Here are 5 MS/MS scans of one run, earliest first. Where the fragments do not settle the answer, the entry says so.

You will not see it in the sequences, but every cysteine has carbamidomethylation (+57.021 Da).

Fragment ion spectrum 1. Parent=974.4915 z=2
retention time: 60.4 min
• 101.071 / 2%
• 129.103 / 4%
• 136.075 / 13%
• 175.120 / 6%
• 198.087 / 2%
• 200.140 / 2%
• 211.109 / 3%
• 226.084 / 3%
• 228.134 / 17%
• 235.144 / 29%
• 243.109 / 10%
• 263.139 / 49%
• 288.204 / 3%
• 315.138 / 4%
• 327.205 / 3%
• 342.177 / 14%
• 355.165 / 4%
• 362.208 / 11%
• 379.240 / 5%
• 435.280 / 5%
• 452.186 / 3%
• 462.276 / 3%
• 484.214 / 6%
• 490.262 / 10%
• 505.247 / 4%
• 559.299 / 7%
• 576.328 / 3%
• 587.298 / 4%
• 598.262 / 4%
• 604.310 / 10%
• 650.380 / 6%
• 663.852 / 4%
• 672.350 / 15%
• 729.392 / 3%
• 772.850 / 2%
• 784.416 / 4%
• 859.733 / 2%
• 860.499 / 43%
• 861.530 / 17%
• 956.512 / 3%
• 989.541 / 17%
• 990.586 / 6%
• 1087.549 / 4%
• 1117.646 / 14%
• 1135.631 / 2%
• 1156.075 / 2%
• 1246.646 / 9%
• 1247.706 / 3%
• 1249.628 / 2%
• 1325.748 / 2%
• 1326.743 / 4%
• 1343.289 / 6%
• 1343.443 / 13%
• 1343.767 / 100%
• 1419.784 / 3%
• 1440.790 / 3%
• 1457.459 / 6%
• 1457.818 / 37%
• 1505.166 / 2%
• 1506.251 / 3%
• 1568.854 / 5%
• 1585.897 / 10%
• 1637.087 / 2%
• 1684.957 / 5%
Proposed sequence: YVVQNPEQEPLSQFLR via the M+1 peak (confidence 65%) / YVVQN[+0.9840]PEQEPLSQFLR (confidence 20%)
Peak annotations (first sequence):
• 101.071 / 2% <immonium Q>
• 129.103 / 4% <unassigned>
• 136.075 / 13% <immonium Y>
• 175.120 / 6% <y1+>
• 198.087 / 2% <unassigned>
• 200.140 / 2% <unassigned>
• 211.109 / 3% <unassigned>
• 226.084 / 3% <unassigned>
• 228.134 / 17% <unassigned>
• 235.144 / 29% <a2+>
• 243.109 / 10% <unassigned>
• 263.139 / 49% <b2+>
• 288.204 / 3% <y2+>
• 315.138 / 4% <unassigned>
• 327.205 / 3% <int(VVQ)>
• 342.177 / 14% <int(VQN)>
• 355.165 / 4% <unassigned>
• 362.208 / 11% <b3+>
• 379.240 / 5% <unassigned>
• 435.280 / 5% <unassigned>
• 452.186 / 3% <unassigned>
• 462.276 / 3% <unassigned>
• 484.214 / 6% <unassigned>
• 490.262 / 10% <b4+>
• 505.247 / 4% <unassigned>
• 559.299 / 7% <y9++>
• 576.328 / 3% <unassigned>
• 587.298 / 4% <unassigned>
• 598.262 / 4% <unassigned>
• 604.310 / 10% <b5+>
• 650.380 / 6% <unassigned>
• 663.852 / 4% <unassigned>
• 672.350 / 15% <y11++>
• 729.392 / 3% <unassigned>
• 772.850 / 2% <unassigned>
• 784.416 / 4% <unassigned>
• 859.733 / 2% <unassigned>
• 860.499 / 43% <y7+>
• 861.530 / 17% <unassigned>
• 956.512 / 3% <unassigned>
• 989.541 / 17% <y8+>
• 990.586 / 6% <unassigned>
• 1087.549 / 4% <unassigned>
• 1117.646 / 14% <unassigned>
• 1135.631 / 2% <unassigned>
• 1156.075 / 2% <unassigned>
• 1246.646 / 9% <y10+>
• 1247.706 / 3% <unassigned>
• 1249.628 / 2% <unassigned>
• 1325.748 / 2% <unassigned>
• 1326.743 / 4% <unassigned>
• 1343.289 / 6% <unassigned>
• 1343.443 / 13% <unassigned>
• 1343.767 / 100% <unassigned>
• 1419.784 / 3% <unassigned>
• 1440.790 / 3% <unassigned>
• 1457.459 / 6% <unassigned>
• 1457.818 / 37% <unassigned>
• 1505.166 / 2% <unassigned>
• 1506.251 / 3% <unassigned>
• 1568.854 / 5% <unassigned>
• 1585.897 / 10% <unassigned>
• 1637.087 / 2% <unassigned>
• 1684.957 / 5% <unassigned>

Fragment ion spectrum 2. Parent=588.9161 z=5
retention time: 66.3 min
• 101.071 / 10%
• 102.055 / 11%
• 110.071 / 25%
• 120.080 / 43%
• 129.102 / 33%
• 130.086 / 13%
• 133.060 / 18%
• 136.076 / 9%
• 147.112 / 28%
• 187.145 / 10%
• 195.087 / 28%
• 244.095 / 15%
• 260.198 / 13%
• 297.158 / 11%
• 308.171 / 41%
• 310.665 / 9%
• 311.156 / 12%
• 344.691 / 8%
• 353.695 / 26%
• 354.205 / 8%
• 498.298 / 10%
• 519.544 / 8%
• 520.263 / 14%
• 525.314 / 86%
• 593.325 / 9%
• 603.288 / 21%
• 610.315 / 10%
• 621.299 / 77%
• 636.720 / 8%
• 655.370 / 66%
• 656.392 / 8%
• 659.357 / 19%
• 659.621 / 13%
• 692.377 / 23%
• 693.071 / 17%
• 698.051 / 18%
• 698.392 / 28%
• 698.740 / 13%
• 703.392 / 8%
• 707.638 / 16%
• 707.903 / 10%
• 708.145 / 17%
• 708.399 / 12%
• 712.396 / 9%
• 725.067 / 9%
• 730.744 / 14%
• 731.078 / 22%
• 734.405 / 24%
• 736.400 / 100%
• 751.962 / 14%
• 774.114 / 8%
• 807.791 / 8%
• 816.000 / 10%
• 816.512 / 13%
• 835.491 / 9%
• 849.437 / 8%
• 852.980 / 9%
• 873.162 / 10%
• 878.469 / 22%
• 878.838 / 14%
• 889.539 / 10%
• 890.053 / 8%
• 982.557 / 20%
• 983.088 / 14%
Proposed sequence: LGHPDTLNQ[+0.9840]GEFKELVRKDLQNFLK (confidence 40%) / LGHPDTLN[+0.9840]QGEFKELVRKDLQNFLK (confidence 40%) / LGHPDTLNQGEFKELVRKDLQNFLK via the M+1 peak (confidence 10%) / something unlisted (confidence 10%)
Peak annotations (first sequence):
• 101.071 / 10% <immonium Q>
• 102.055 / 11% <immonium E>
• 110.071 / 25% <immonium H>
• 120.080 / 43% <immonium F>
• 129.102 / 33% <y1-H2O+>
• 130.086 / 13% <y1-NH3+>
• 133.060 / 18% <unassigned>
• 136.076 / 9% <unassigned>
• 147.112 / 28% <y1+>
• 187.145 / 10% <unassigned>
• 195.087 / 28% <int(GH)>
• 244.095 / 15% <int(NQ[+0.9840])>
• 260.198 / 13% <y2+>
• 297.158 / 11% <unassigned>
• 308.171 / 41% <b3+>
• 310.665 / 9% <unassigned>
• 311.156 / 12% <b6++>
• 344.691 / 8% <unassigned>
• 353.695 / 26% <unassigned>
• 354.205 / 8% <unassigned>
• 498.298 / 10% <unassigned>
• 519.544 / 8% <unassigned>
• 520.263 / 14% <unassigned>
• 525.314 / 86% <unassigned>
• 593.325 / 9% <unassigned>
• 603.288 / 21% <b6-H2O+>
• 610.315 / 10% <unassigned>
• 621.299 / 77% <b6+>
• 636.720 / 8% <unassigned>
• 655.370 / 66% <y16+++>
• 656.392 / 8% <unassigned>
• 659.357 / 19% <unassigned>
• 659.621 / 13% <unassigned>
• 692.377 / 23% <unassigned>
• 693.071 / 17% <unassigned>
• 698.051 / 18% <unassigned>
• 698.392 / 28% <y17+++>
• 698.740 / 13% <unassigned>
• 703.392 / 8% <unassigned>
• 707.638 / 16% <unassigned>
• 707.903 / 10% <unassigned>
• 708.145 / 17% <unassigned>
• 708.399 / 12% <unassigned>
• 712.396 / 9% <unassigned>
• 725.067 / 9% <unassigned>
• 730.744 / 14% <unassigned>
• 731.078 / 22% <unassigned>
• 734.405 / 24% <unassigned>
• 736.400 / 100% <y18+++>
• 751.962 / 14% <unassigned>
• 774.114 / 8% <unassigned>
• 807.791 / 8% <y20+++>
• 816.000 / 10% <y13++>
• 816.512 / 13% <unassigned>
• 835.491 / 9% <unassigned>
• 849.437 / 8% <unassigned>
• 852.980 / 9% <unassigned>
• 873.162 / 10% <unassigned>
• 878.469 / 22% <y22+++>
• 878.838 / 14% <unassigned>
• 889.539 / 10% <unassigned>
• 890.053 / 8% <unassigned>
• 982.557 / 20% <y16++>
• 983.088 / 14% <unassigned>

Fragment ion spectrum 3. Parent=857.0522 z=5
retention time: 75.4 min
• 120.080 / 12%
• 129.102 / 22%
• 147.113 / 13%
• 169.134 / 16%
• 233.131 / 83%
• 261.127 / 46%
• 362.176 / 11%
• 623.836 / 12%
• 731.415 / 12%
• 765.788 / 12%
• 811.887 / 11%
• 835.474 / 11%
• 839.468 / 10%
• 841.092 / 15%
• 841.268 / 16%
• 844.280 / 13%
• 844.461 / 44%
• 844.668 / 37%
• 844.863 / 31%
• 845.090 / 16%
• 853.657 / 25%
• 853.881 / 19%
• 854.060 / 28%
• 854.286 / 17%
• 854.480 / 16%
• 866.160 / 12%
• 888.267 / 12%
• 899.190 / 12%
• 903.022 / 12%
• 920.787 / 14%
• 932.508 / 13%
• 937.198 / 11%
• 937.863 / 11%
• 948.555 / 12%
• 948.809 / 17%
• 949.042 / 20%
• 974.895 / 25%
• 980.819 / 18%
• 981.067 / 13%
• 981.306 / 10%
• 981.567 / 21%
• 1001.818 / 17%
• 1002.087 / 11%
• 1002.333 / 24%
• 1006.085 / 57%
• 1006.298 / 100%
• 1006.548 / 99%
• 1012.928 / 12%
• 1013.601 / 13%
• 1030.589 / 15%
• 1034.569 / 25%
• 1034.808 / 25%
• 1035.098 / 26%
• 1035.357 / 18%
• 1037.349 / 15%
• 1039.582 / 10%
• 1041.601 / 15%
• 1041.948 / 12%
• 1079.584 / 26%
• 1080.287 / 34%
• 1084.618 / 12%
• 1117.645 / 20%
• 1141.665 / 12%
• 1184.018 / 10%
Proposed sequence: M[+15.9949]LTELEKALNSIIDVYHKYSLIKGNFHAVYRDDLKK (confidence 60%) / something unlisted (confidence 40%)
Peak annotations:
• 120.080 / 12% <immonium F>
• 129.102 / 22% <y1-H2O+>
• 147.113 / 13% <y1+>
• 169.134 / 16% <unassigned>
• 233.131 / 83% <a2+>
• 261.127 / 46% <b2+>
• 362.176 / 11% <b3+>
• 623.836 / 12% <unassigned>
• 731.415 / 12% <unassigned>
• 765.788 / 12% <unassigned>
• 811.887 / 11% <unassigned>
• 835.474 / 11% <unassigned>
• 839.468 / 10% <unassigned>
• 841.092 / 15% <unassigned>
• 841.268 / 16% <unassigned>
• 844.280 / 13% <unassigned>
• 844.461 / 44% <unassigned>
• 844.668 / 37% <unassigned>
• 844.863 / 31% <unassigned>
• 845.090 / 16% <unassigned>
• 853.657 / 25% <precursor-NH3^5>
• 853.881 / 19% <unassigned>
• 854.060 / 28% <unassigned>
• 854.286 / 17% <unassigned>
• 854.480 / 16% <unassigned>
• 866.160 / 12% <unassigned>
• 888.267 / 12% <unassigned>
• 899.190 / 12% <unassigned>
• 903.022 / 12% <unassigned>
• 920.787 / 14% <unassigned>
• 932.508 / 13% <unassigned>
• 937.198 / 11% <unassigned>
• 937.863 / 11% <unassigned>
• 948.555 / 12% <unassigned>
• 948.809 / 17% <unassigned>
• 949.042 / 20% <unassigned>
• 974.895 / 25% <unassigned>
• 980.819 / 18% <unassigned>
• 981.067 / 13% <unassigned>
• 981.306 / 10% <unassigned>
• 981.567 / 21% <b9-CH4SO+>
• 1001.818 / 17% <unassigned>
• 1002.087 / 11% <unassigned>
• 1002.333 / 24% <unassigned>
• 1006.085 / 57% <unassigned>
• 1006.298 / 100% <unassigned>
• 1006.548 / 99% <unassigned>
• 1012.928 / 12% <unassigned>
• 1013.601 / 13% <unassigned>
• 1030.589 / 15% <unassigned>
• 1034.569 / 25% <unassigned>
• 1034.808 / 25% <unassigned>
• 1035.098 / 26% <unassigned>
• 1035.357 / 18% <unassigned>
• 1037.349 / 15% <unassigned>
• 1039.582 / 10% <unassigned>
• 1041.601 / 15% <unassigned>
• 1041.948 / 12% <unassigned>
• 1079.584 / 26% <y27+++>
• 1080.287 / 34% <unassigned>
• 1084.618 / 12% <unassigned>
• 1117.645 / 20% <unassigned>
• 1141.665 / 12% <unassigned>
• 1184.018 / 10% <unassigned>

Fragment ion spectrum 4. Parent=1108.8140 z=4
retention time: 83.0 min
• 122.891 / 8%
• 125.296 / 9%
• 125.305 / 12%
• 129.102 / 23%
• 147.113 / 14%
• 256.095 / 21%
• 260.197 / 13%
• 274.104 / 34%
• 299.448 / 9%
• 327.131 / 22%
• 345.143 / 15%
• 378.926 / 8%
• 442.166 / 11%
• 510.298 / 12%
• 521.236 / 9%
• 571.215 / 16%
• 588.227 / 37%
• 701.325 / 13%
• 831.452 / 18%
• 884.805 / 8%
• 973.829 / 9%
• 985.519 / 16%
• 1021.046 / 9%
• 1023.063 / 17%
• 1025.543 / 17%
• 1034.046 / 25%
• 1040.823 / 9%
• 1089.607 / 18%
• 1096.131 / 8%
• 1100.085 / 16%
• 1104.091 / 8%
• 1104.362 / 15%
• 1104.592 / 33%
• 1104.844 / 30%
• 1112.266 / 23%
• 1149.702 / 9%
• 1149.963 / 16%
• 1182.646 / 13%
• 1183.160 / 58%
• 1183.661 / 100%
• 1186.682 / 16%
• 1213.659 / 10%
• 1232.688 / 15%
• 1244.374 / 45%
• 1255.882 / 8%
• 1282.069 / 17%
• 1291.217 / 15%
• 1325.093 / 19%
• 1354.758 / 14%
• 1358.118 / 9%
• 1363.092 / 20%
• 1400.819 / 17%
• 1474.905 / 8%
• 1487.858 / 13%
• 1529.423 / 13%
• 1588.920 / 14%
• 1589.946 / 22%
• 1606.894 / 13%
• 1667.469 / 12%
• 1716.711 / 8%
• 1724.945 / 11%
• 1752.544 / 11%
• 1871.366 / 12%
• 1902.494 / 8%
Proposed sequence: GDTANEIGQVLHFENVKDVPFGFQTVTSDVNKLSSFYSLK via the M+1 peak (confidence 50%) / something unlisted (confidence 50%)
Peak annotations:
• 122.891 / 8% <unassigned>
• 125.296 / 9% <unassigned>
• 125.305 / 12% <unassigned>
• 129.102 / 23% <y1-H2O+>
• 147.113 / 14% <y1+>
• 256.095 / 21% <b3-H2O+>
• 260.197 / 13% <y2+>
• 274.104 / 34% <b3+>
• 299.448 / 9% <unassigned>
• 327.131 / 22% <b4-H2O+>
• 345.143 / 15% <b4+>
• 378.926 / 8% <unassigned>
• 442.166 / 11% <unassigned>
• 510.298 / 12% <y4+>
• 521.236 / 9% <unassigned>
• 571.215 / 16% <unassigned>
• 588.227 / 37% <b6+>
• 701.325 / 13% <unassigned>
• 831.452 / 18% <unassigned>
• 884.805 / 8% <unassigned>
• 973.829 / 9% <unassigned>
• 985.519 / 16% <unassigned>
• 1021.046 / 9% <unassigned>
• 1023.063 / 17% <unassigned>
• 1025.543 / 17% <unassigned>
• 1034.046 / 25% <unassigned>
• 1040.823 / 9% <unassigned>
• 1089.607 / 18% <unassigned>
• 1096.131 / 8% <unassigned>
• 1100.085 / 16% <unassigned>
• 1104.091 / 8% <unassigned>
• 1104.362 / 15% <unassigned>
• 1104.592 / 33% <unassigned>
• 1104.844 / 30% <unassigned>
• 1112.266 / 23% <unassigned>
• 1149.702 / 9% <unassigned>
• 1149.963 / 16% <unassigned>
• 1182.646 / 13% <unassigned>
• 1183.160 / 58% <unassigned>
• 1183.661 / 100% <unassigned>
• 1186.682 / 16% <unassigned>
• 1213.659 / 10% <unassigned>
• 1232.688 / 15% <unassigned>
• 1244.374 / 45% <unassigned>
• 1255.882 / 8% <unassigned>
• 1282.069 / 17% <unassigned>
• 1291.217 / 15% <unassigned>
• 1325.093 / 19% <unassigned>
• 1354.758 / 14% <unassigned>
• 1358.118 / 9% <unassigned>
• 1363.092 / 20% <unassigned>
• 1400.819 / 17% <unassigned>
• 1474.905 / 8% <unassigned>
• 1487.858 / 13% <unassigned>
• 1529.423 / 13% <unassigned>
• 1588.920 / 14% <unassigned>
• 1589.946 / 22% <unassigned>
• 1606.894 / 13% <unassigned>
• 1667.469 / 12% <unassigned>
• 1716.711 / 8% <unassigned>
• 1724.945 / 11% <unassigned>
• 1752.544 / 11% <unassigned>
• 1871.366 / 12% <unassigned>
• 1902.494 / 8% <unassigned>

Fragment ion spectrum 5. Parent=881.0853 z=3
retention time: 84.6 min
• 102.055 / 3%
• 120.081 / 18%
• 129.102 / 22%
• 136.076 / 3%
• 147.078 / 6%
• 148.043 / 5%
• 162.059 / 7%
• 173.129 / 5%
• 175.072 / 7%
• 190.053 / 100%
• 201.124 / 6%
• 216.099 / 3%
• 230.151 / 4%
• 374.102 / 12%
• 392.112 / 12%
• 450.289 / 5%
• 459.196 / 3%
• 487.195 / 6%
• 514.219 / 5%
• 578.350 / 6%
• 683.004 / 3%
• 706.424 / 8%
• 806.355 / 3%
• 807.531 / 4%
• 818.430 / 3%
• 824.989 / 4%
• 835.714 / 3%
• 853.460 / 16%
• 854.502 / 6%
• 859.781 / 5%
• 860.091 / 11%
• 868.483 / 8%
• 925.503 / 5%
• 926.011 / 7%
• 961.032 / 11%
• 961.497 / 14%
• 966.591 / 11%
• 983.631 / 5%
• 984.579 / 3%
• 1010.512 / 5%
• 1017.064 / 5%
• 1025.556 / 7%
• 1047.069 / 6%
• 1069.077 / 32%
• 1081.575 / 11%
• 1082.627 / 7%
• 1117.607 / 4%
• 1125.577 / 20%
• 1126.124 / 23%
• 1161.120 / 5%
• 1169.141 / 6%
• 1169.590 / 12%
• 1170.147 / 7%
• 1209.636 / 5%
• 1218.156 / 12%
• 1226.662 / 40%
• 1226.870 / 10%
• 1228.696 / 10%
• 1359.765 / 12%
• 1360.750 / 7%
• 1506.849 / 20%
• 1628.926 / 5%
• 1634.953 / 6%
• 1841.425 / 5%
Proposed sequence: [+43.0058]-M[+15.9949]NSLSEANTKFMFDLFQQFRK (confidence 90%)
Explained intensity: 16%
Peak annotations:
• 102.055 / 3% <immonium E>
• 120.081 / 18% <immonium F>
• 129.102 / 22% <y1-H2O+>
• 136.076 / 3% <unassigned>
• 147.078 / 6% <unassigned>
• 148.043 / 5% <unassigned>
• 162.059 / 7% <unassigned>
• 173.129 / 5% <unassigned>
• 175.072 / 7% <unassigned>
• 190.053 / 100% <unassigned>
• 201.124 / 6% <unassigned>
• 216.099 / 3% <unassigned>
• 230.151 / 4% <unassigned>
• 374.102 / 12% <unassigned>
• 392.112 / 12% <unassigned>
• 450.289 / 5% <y3+>
• 459.196 / 3% <unassigned>
• 487.195 / 6% <b4-H2O+>
• 514.219 / 5% <unassigned>
• 578.350 / 6% <y4+>
• 683.004 / 3% <unassigned>
• 706.424 / 8% <unassigned>
• 806.355 / 3% <unassigned>
• 807.531 / 4% <unassigned>
• 818.430 / 3% <unassigned>
• 824.989 / 4% <unassigned>
• 835.714 / 3% <unassigned>
• 853.460 / 16% <y6+>
• 854.502 / 6% <unassigned>
• 859.781 / 5% <unassigned>
• 860.091 / 11% <unassigned>
• 868.483 / 8% <unassigned>
• 925.503 / 5% <unassigned>
• 926.011 / 7% <unassigned>
• 961.032 / 11% <unassigned>
• 961.497 / 14% <unassigned>
• 966.591 / 11% <unassigned>
• 983.631 / 5% <unassigned>
• 984.579 / 3% <unassigned>
• 1010.512 / 5% <unassigned>
• 1017.064 / 5% <unassigned>
• 1025.556 / 7% <unassigned>
• 1047.069 / 6% <unassigned>
• 1069.077 / 32% <unassigned>
• 1081.575 / 11% <y8+>
• 1082.627 / 7% <unassigned>
• 1117.607 / 4% <unassigned>
• 1125.577 / 20% <y18++>
• 1126.124 / 23% <unassigned>
• 1161.120 / 5% <unassigned>
• 1169.141 / 6% <unassigned>
• 1169.590 / 12% <unassigned>
• 1170.147 / 7% <unassigned>
• 1209.636 / 5% <unassigned>
• 1218.156 / 12% <unassigned>
• 1226.662 / 40% <unassigned>
• 1226.870 / 10% <unassigned>
• 1228.696 / 10% <unassigned>
• 1359.765 / 12% <unassigned>
• 1360.750 / 7% <unassigned>
• 1506.849 / 20% <unassigned>
• 1628.926 / 5% <unassigned>
• 1634.953 / 6% <unassigned>
• 1841.425 / 5% <unassigned>

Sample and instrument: Origin (species): Homo sapiens. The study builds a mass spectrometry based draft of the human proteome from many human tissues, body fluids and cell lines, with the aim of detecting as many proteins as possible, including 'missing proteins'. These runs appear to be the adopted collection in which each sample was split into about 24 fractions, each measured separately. Protein cleavage by trypsin. Fragmentation = HCD.